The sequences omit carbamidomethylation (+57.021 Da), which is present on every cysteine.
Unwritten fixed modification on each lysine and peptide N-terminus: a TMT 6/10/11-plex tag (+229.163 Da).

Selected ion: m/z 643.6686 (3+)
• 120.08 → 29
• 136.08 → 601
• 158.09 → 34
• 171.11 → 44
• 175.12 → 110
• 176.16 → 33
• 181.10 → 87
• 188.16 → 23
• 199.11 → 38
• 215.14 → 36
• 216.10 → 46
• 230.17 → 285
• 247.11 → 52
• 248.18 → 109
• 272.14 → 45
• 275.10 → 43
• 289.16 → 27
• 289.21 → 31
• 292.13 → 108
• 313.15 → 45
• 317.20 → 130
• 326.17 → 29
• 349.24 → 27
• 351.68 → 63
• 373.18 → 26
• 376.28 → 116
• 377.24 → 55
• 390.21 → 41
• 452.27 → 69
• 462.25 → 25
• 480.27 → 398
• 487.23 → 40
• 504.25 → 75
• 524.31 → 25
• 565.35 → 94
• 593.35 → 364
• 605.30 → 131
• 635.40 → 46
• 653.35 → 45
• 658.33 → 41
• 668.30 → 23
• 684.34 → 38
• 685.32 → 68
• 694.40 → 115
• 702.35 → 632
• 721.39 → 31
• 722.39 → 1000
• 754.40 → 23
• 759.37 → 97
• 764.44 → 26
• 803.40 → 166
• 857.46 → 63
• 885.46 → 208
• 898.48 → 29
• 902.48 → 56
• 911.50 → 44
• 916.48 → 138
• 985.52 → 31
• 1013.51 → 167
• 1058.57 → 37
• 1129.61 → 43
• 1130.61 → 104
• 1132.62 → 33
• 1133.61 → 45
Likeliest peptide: SYIEYQLTPTNTNR (prob. 0.99)
Formula: C82[13C]4H134N21[15N]O28
Calculated monoisotopic mass: 1927.9842 Da
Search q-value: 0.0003
Precursor neutral mass: 1927.984 Da
Order not fixed by the main ion series: none
Annotation: 175.12 [y1] | 289.16 [y2] | 390.21 [y3] | 504.25 [y4] | 605.30 [y5] | 702.35 [y6] | 351.68 [y6^2] | 803.40 [y7] | 916.48 [y8] | 317.20 [b1] | 480.27 [b2] | 593.35 [b3] | 722.39 [b4] | 885.46 [b5] | 1013.51 [b6] | 158.09 [y1-17] | 272.14 [y2-17] | 373.18 [y3-17] | 487.23 [y4-17] | 684.34 [y6-18] | 685.32 [y6-17] | 898.48 [y8-18] | 462.25 [b2-18] | 289.21 [a1] | 452.27 [a2] | 565.35 [a3] | 694.40 [a4] | 857.46 [a5] | 985.52 [a6] | 171.11 [int. TP-28] | 181.10 [int. TP-18] | 199.11 [int. TP] | 215.14 [int. LT] | 216.10 [int. TN] | 292.13 [int. YQ] | 313.15 [int. PTN] | 136.08 [immonium Y] | 230.17 [cleaved tag]
Likely also present: FFETSAK, charge 2, m/z 644.37; its peaks: 376.28 [y1] | 524.31 [b2] | 653.35 [b3] | 754.40 [b4] | 764.44 [y5] | 911.50 [y6]

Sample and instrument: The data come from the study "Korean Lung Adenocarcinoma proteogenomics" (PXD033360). Origin (species): Homo sapiens. Proteolytic enzyme: trypsin. These are HCD spectra acquired on Q Exactive.